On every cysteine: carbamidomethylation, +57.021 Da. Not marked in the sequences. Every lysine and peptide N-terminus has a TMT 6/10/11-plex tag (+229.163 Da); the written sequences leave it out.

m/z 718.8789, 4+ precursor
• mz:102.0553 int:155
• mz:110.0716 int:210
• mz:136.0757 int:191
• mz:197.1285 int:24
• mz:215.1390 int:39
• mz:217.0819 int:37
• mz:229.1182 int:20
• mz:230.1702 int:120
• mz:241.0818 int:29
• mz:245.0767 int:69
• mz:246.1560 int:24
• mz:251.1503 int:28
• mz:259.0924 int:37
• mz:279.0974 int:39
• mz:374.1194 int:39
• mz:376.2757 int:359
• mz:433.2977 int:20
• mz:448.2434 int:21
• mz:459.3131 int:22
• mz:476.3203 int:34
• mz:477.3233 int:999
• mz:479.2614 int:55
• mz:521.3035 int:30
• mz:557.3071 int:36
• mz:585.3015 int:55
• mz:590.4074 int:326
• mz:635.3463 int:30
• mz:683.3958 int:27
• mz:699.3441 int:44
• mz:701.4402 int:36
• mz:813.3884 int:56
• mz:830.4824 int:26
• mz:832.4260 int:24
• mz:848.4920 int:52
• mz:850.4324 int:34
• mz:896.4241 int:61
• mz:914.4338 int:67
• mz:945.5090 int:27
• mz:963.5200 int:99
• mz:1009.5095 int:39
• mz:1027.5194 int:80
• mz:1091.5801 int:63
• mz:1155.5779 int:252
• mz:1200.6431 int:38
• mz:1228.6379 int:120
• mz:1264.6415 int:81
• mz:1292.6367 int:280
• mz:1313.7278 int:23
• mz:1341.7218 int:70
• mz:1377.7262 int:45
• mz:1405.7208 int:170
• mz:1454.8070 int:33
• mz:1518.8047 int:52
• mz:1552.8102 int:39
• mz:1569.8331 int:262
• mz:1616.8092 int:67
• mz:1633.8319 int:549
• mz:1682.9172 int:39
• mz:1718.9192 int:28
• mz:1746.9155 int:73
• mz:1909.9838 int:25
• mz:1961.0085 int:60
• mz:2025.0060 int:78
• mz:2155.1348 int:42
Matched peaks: 376.2757 y1 | 477.3233 y2 | 590.4074 y3 | 848.4920 y5 | 963.5200 y6 | 448.2434 b2 | 585.3015 b3 | 699.3441 b4 | 813.3884 b5 | 914.4338 b6 | 1027.5194 b7 | 1155.5779 b8 | 1292.6367 b9 | 1405.7208 b10 | 1518.8047 b11 | 1633.8319 b12 | 1746.9155 b13 | 1909.9838 b14 | 2025.0060 b15 | 459.3131 y2-H2O | 701.4402 y4-H2O | 830.4824 y5-H2O | 945.5090 y6-H2O | 521.3035 b3-CH4SO | 635.3463 b4-CH4SO | 850.4324 b6-CH4SO | 896.4241 b6-H2O | 1009.5095 b7-H2O | 1091.5801 b8-CH4SO | 1228.6379 b9-CH4SO | 1341.7218 b10-CH4SO | 1454.8070 b11-CH4SO | 1569.8331 b12-CH4SO | 1616.8092 b12-NH3 | 1682.9172 b13-CH4SO | 1961.0085 b15-CH4SO | 557.3071 a3 | 1264.6415 a9 | 1377.7262 a10 | 1718.9192 a13 | 197.1285 int. TI-H2O | 215.1390 int. TI | 217.0819 int. DE-CO | 229.1182 int. LD | 241.0818 int. EE-H2O | 245.0767 int. DE | 251.1503 int. HL | 259.0924 int. EE | 279.0974 int. YD | 374.1194 int. DEE | 479.2614 int. HLLD | 102.0553 imm. E | 110.0716 imm. H | 136.0757 imm. Y | 230.1702 whole tag
Plausible peptides:
1) M[Oxidation]AHNNTIQHLLDLYDEEITK [very high]
Molecular formula: C120[13C]8H204N30[15N]2O40S; Share of listed intensity explained: 96%; Cleavages seen: 17 of 19; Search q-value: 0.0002; Observed mass: 2871.486 Da; Order not fixed by the main ion series: M1-A2

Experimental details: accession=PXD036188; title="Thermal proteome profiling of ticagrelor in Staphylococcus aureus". Species: Staphylococcus aureus. Recorded for this sample: tmt mix: ticagrelor doses and temperatures (2D thermal proteome profiling). The protein sample was treated with trypsin for digestion. Data acquired on Q Exactive.